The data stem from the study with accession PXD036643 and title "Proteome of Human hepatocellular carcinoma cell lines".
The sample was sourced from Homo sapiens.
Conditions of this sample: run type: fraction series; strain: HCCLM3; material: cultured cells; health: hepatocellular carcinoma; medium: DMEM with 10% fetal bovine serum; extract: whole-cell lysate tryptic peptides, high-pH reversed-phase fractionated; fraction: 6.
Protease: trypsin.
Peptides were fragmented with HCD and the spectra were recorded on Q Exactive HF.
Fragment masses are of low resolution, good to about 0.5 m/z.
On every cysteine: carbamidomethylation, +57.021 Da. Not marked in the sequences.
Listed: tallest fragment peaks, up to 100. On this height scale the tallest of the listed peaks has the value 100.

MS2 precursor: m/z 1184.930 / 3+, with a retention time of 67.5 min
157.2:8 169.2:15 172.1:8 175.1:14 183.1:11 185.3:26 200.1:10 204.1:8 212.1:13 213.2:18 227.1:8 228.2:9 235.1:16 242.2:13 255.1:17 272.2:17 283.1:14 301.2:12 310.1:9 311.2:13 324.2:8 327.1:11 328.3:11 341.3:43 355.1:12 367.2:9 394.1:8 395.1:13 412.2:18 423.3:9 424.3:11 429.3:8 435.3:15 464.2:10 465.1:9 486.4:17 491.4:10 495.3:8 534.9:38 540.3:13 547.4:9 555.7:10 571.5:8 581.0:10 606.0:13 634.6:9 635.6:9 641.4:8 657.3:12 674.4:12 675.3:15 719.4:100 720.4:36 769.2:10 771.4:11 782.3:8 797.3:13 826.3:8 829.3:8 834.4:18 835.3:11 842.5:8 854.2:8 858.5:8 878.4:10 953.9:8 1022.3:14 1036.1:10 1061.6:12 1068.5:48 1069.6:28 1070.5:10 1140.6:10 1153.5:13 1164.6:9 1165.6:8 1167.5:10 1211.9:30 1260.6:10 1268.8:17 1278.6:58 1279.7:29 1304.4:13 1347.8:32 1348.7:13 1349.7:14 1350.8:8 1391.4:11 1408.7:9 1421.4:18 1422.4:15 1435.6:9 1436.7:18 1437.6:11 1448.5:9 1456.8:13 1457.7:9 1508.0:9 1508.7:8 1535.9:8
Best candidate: VIQAQTAFSANPANPAILSEASAPIPHDGNLYPR + a sodium ion in place of a proton (+21.982 Da) (site open) (90%)
From protein: Syntenin-1 (SDCBP, O00560)
Protein's organism: Homo sapiens
Matched peaks:
y1-H2O	157.2
y1	175.1
b2	213.2
y2-NH3	255.1
y2	272.2
b3-NH3	324.2
b3	341.3
b4	412.2
y3	435.3
y8++	486.4
y9++	534.9
b5	540.3
b6	641.4
y6	719.4
y6 iso1	720.4
y7	834.4
y7 iso1	835.3
b8-NH3	842.5
y19++	1022.3
y9	1068.5
y9 iso1	1069.6
y10-NH3	1164.6
y10-NH3 iso1	1165.6
y23++	1211.9
y11-H2O	1260.6
y24++	1268.8
y11	1278.6
y11 iso1	1279.7
y25++	1304.4
y26++	1347.8
y12	1349.7
y12 iso1	1350.8
b28-H2O++	1408.7
y27++	1421.4
y13	1436.7
y13 iso1	1437.6
y28++	1456.8